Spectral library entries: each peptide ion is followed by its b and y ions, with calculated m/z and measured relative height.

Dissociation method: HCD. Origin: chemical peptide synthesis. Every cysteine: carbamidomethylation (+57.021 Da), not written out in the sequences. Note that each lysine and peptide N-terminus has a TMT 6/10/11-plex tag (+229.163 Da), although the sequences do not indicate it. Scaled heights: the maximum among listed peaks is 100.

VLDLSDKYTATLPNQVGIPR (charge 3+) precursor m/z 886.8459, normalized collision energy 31
272.172 12 y2
329.239 25 b1
557.350 50 b3
615.379 19 b7++
670.434 6 b4
696.911 25 b8++
747.434 19 b9++
782.953 25 b10++
783.447 12 y7
833.477 38 b11++
872.493 75 b6
880.500 69 y8
890.019 56 b12++
894.022 100 y14++
951.536 6 y15++
993.584 12 y9
995.052 12 y16++
995.567 12 b14++
1051.594 62 y17++
1059.596 6 b15++
1094.632 19 y10
1109.107 19 y18++
1137.641 12 b17++
1165.669 56 y11
1194.183 12 b18++
1242.709 6 b19++
1266.716 19 y12

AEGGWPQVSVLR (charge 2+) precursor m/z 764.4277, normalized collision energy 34
175.119 56 y1
288.203 5 y2
301.207 39 b1
387.271 5 y3
430.250 45 b2
474.303 11 y4
487.271 11 b3
544.293 29 b4
573.372 5 y5
701.430 2 y6
730.372 100 b5
798.483 51 y7
827.425 2 b6
955.484 19 b7
984.562 6 y8
1041.584 7 y9
1054.552 10 b8
1098.605 29 y10
1141.584 8 b9
1227.648 24 y11
1240.652 8 b10
1353.736 12 b11

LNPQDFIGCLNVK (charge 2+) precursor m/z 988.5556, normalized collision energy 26
343.254 51 b1
376.276 61 y1
457.297 100 b2
475.344 15 y2
554.350 3 b3
589.387 16 y3
682.409 8 b4
702.471 9 y4
760.411 10 y11++
797.435 74 b5
817.432 8 y12++
862.502 6 y5
919.523 32 y6
944.504 11 b6
1032.607 9 y7
1057.588 16 b7
1114.609 3 b8
1179.676 31 y8
1274.640 2 b9
1294.703 3 y9
1387.724 1 b10
1422.761 1 y10
1501.767 2 b11
1519.814 12 y11
1600.835 3 b12
1633.857 5 y12

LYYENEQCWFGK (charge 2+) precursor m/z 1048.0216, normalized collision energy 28
343.254 100 b1
433.297 100 y2
506.318 100 b2
580.366 50 y3
669.381 50 b3
798.424 50 b4
1041.509 50 b6

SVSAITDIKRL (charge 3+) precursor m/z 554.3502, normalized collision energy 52
132.102 4 y1
288.203 13 y2
317.202 64 b1
323.234 33 y3++
379.776 18 y4++
416.271 44 b2
503.303 100 b3
574.340 71 b4
623.390 2 y9++
645.461 9 y3
687.424 18 b5
758.545 5 y4
788.472 4 b6
903.498 18 b7
974.620 5 y6
1245.773 4 y9

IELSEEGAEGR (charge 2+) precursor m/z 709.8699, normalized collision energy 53
175.119 78 y1
232.140 96 y2
343.254 67 b1
361.183 7 y3
432.220 5 y4
472.297 100 b2
489.242 31 y5
585.381 30 b3
618.284 8 y6
672.413 24 b4
747.327 2 y7
801.456 14 b5
834.359 3 y8
930.498 4 b6
947.443 3 y9
987.520 5 b7
1076.485 1 y10

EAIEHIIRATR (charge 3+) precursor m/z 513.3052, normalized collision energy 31
175.119 61 y1
252.156 3 y4++
276.167 5 y2
308.698 7 y5++
347.204 23 y3
359.213 22 b1
365.240 10 y6++
405.221 100 b5++
430.250 48 b2
433.770 95 y7++
461.763 15 b6++
498.291 11 y8++
503.305 5 y4
518.305 2 b7++

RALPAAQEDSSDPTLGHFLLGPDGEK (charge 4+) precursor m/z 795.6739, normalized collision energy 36
369.745 8 b5++
376.276 38 y1
469.293 12 b7++
505.318 8 y2
533.814 12 b8++
562.340 38 y3
570.393 8 b3
591.327 25 b9++
634.843 8 b10++
659.339 29 b17+++
677.367 8 y4
678.359 4 b11++
708.362 25 b18+++
735.873 100 b12++
738.482 8 b5
746.057 21 b19+++
756.425 4 y12++
774.419 62 y5
831.441 79 y6
834.923 21 b14++
855.475 12 y14++
891.465 17 b15++
892.459 4 b24+++
919.976 62 b16++
944.525 38 y7
956.504 8 y16++
988.505 8 b17++
1057.609 25 y8
1204.677 12 y9
1470.739 4 b12

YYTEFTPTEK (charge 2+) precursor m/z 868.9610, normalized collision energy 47
376.276 38 y1
393.234 100 b1
505.318 16 y2
556.297 42 b2
606.366 9 y3
657.345 26 b3
703.419 24 y4
786.387 35 b4
804.466 3 y5
933.456 7 b5
1034.503 1 b6

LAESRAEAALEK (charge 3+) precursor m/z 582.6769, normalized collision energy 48
343.254 84 b1
376.276 100 y1
393.737 22 b5++
414.291 82 b2
429.256 4 b6++
493.777 22 b7++
505.318 76 y2
529.296 14 b8++
543.334 90 b3
564.814 13 b9++
602.348 24 y9++
618.402 37 y3
621.356 5 b10++
630.366 25 b4
685.878 6 b11++
689.440 34 y4
702.388 5 y11++
760.477 18 y5
889.519 6 y6
960.556 8 y7
986.547 5 b7
1057.584 6 b8

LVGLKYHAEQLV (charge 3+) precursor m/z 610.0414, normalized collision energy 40
118.086 3 y1
231.170 5 y2
343.254 8 b1
442.323 6 b2
485.347 64 b5++
499.344 8 b3
566.878 100 b6++
612.428 3 b4
635.408 27 b7++
670.926 7 b8++
735.448 10 b9++
799.477 3 b10++

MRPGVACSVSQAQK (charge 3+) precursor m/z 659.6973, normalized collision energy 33
252.671 5 y2++
288.189 5 y3++
361.211 5 b1
376.276 67 y1
395.735 7 y5++
421.249 7 b6++
501.265 15 b7++
504.334 75 y2
517.312 10 b2
544.781 43 b8++
575.371 100 y3
594.315 53 b9++
637.831 43 b10++
701.860 37 b11++
703.430 32 y4
737.379 25 b12++
790.462 83 y5
801.408 7 b13++
889.530 12 y6
976.562 7 y7
1088.554 12 b8
1187.623 7 b9

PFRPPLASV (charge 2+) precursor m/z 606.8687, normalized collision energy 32
118.086 10 y1
205.118 65 y2
276.155 8 y3
412.753 11 b5++
469.295 40 b6++
474.291 17 b2
504.813 81 b7++
548.329 96 b8++
583.345 100 y6
630.393 57 b3
739.446 10 y7
886.515 12 y8
937.582 10 b6
1008.619 18 b7